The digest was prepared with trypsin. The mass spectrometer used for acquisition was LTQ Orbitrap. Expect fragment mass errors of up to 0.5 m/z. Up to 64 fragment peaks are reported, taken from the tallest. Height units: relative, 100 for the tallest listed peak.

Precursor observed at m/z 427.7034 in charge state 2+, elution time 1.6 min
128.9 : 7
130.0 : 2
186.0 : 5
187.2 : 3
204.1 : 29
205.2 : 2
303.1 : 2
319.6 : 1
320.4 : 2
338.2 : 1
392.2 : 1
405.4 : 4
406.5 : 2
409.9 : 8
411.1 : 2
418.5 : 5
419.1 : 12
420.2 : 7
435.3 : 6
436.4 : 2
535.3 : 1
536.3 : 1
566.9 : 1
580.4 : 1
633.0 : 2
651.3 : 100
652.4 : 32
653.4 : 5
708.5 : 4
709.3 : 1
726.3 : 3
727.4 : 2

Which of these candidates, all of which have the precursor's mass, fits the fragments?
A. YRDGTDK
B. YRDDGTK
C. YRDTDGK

C = YRDTDGK.

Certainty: 99%
Ions assigned: 186.0 y2-H2O, 204.1 y2, 435.3 b3, 436.4 b3 13C, 651.3 b5, 652.4 b5 13C, 708.5 b6, 709.3 b6 13C